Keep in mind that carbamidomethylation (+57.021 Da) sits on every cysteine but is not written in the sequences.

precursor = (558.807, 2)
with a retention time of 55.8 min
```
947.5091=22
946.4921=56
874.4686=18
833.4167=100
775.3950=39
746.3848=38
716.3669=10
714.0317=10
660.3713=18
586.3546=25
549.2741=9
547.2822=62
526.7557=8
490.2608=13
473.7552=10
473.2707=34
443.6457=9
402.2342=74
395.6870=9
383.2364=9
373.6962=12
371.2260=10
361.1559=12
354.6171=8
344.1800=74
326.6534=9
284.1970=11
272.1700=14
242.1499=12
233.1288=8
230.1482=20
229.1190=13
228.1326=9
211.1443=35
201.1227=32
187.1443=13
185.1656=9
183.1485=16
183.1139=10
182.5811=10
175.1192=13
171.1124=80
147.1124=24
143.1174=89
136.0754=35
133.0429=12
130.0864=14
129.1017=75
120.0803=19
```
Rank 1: AVLSCIAPSAK
Match confidence: firm, 99%
Formula: C48H85N13O15S; Monoisotopic mass: 1115.6009 Da; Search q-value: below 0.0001; Order not fixed by the main ion series: A1-V2, P8-A10
Fragment annotation:
- 833.4167: y8
- 143.1174: a2
- 171.1124: b2
- 129.1017: y1-18
- 402.2342: y4
- 946.4921: y9
- 746.3848: y7
- 473.2707: y5
- 201.1227: y2-17
- 586.3546: y6
- 147.1124: y1
- 130.0864: y1-17
- 373.6962: y7^2+
- 361.1559: int. LSC
- 133.0429: immonium C(cam)
- 284.1970: b3
- 371.2260: b4
- 473.7552: y9^2+
- 228.1326: y5-18^2+

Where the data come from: The sample was prepared from Cricetulus griseus. Proteins were subjected to digestion with trypsin. Instrument = Orbitrap Eclipse; fragmentation = HCD.